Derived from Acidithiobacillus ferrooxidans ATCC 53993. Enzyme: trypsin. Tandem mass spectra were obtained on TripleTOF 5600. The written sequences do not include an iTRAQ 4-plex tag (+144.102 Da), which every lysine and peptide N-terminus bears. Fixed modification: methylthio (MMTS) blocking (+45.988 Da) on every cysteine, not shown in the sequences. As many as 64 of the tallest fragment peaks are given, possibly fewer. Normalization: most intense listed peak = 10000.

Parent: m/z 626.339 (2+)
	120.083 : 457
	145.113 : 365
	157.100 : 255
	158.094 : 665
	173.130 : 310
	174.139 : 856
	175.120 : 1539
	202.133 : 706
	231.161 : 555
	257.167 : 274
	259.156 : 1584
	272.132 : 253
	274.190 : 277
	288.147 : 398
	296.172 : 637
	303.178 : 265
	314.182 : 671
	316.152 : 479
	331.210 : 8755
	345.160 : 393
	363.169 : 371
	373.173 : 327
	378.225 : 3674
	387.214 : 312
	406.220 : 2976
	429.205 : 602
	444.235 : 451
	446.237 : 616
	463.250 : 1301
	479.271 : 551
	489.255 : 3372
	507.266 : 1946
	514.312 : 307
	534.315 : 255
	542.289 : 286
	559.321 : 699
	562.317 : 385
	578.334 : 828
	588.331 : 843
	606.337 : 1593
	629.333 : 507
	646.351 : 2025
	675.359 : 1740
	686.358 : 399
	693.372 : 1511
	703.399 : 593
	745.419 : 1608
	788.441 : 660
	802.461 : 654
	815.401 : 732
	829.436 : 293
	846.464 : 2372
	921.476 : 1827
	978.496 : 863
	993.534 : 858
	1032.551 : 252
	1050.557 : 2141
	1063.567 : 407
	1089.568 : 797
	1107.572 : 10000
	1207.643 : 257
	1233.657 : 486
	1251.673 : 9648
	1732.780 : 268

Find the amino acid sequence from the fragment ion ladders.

The precursor's neutral mass is 1250.663 Da, given m/z 626.339 and charge 2+.

Reading the y ions from the C-terminus, with water plus a proton (19.018) as the start:
y1 175.120: +156.102 = R
y2 274.190: +99.070 = V
y3 331.210: +57.020 = G
y4 446.237: +115.027 = D
y5 559.321: +113.084 = L/I
y6 646.351: +87.030 = S
y7 745.419: +99.068 = V
y8 846.464: +101.045 = T
y9 993.534: +147.070 = F
y10 1050.557: +57.023 = G
Mass difference, last y ion to MH+: 201.11 = G with the terminal +144.10

The b-ion series, read from the N-terminus, with a start of 1.007 (one proton):
b1 202.133: +201.126 = G with the terminal +144.10
b2 259.156: +57.023 = G
b3 406.220: +147.064 = F
b4 507.266: +101.046 = T
b5 606.337: +99.071 = V
b6 693.372: +87.035 = S
b8 921.476: +228.104 = a gap (could be D + L/I, or E + V, or M + P, or N + N, in either order)
b9 978.496: +57.020 = G
From the final b ion to the full peptide (MH+, water subtracted): 255.16 = a gap (could be R + V, in either order)

Record: peptide GGFTVSIDGVR, matched; mass 1250.674 Da, calculated. The ladders do not distinguish L from I.

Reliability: very strong, 99%
Assignments: 175.12 -> y(1), 274.19 -> y(2), 331.21 -> y(3), 446.24 -> y(4), 559.32 -> y(5), 646.35 -> y(6), 745.42 -> y(7), 846.46 -> y(8), 993.53 -> y(9), 1050.56 -> y(10), 202.13 -> b(1), 259.16 -> b(2), 406.22 -> b(3), 507.27 -> b(4), 606.34 -> b(5), 693.37 -> b(6), 921.48 -> b(8), 978.50 -> b(9), 158.09 -> y(1)-NH3, 314.18 -> y(3)-NH3, 429.21 -> y(4)-NH3, 542.29 -> y(5)-NH3, 629.33 -> y(6)-NH3, 829.44 -> y(8)-NH3, 1032.55 -> y(10)-H2O, 489.26 -> b(4)-H2O, 588.33 -> b(5)-H2O, 675.36 -> b(6)-H2O, 788.44 -> b(7)-H2O, 231.16 -> a(2), 378.23 -> a(3), 479.27 -> a(4), 1251.67 -> prec, 316.15 -> int SID, 373.17 -> int SIDG, 120.08 -> immonium F